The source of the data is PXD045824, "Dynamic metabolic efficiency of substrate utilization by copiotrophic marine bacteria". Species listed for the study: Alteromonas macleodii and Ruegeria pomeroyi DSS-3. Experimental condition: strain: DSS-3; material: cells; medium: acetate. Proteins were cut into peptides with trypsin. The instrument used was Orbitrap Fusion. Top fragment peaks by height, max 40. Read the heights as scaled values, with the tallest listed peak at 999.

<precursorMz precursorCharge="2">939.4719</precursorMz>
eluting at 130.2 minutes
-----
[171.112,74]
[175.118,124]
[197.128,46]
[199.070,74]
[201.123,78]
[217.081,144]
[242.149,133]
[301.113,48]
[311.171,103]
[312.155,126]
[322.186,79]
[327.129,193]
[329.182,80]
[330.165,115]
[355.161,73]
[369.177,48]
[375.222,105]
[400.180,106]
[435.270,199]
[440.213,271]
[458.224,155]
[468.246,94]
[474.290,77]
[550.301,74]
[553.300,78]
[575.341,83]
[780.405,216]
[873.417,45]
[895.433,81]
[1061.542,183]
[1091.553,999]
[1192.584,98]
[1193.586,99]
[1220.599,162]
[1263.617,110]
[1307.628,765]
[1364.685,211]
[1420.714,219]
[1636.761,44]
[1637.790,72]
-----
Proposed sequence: AGLSEISEPVDMVDIFR
Conf.: 99%
Lower-ranked matches: none
Modifications: none | Formula: C82H132N20O28S | Calculated monoisotopic mass: 1876.9241 Da | Precursor mass error: +2.8 ppm | Bonds covered: 12 of 16 | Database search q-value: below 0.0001 | Protein match: CoA-binding domain protein (SPO1153, Q5LUA2) | Protein positions: 67-83 | Species: Ruegeria pomeroyi | Neutral mass: 1876.929 Da | Order not fixed by the main ion series: A1-L3, P9-V10, M12-V13
Peaks accounted for:
  175.118 y1
  197.128 internal PV
  199.070 internal SE-H2O
  201.123 internal LS
  217.081 internal SE
  242.149 b3
  311.171 b4-H2O
  312.155 internal PVD
  322.186 y2
  329.182 b4
  330.165 internal LSE
  435.270 y3
  440.213 b5-H2O
  458.224 b5
  550.301 y4
  553.300 b6-H2O
  780.405 y6
  895.433 y7
  1091.553 y9
  1220.599 y10
  1307.628 y11
  1420.714 y12
Likely co-fragmented peptide: VADNITAMSDGNLTVDLK, charge 2, m/z 938.97; its peaks: b2 171.112, y3 375.222, b4 400.180, y4 474.290, y5 575.341, y10 1061.542, y11 1192.584, y12 1263.617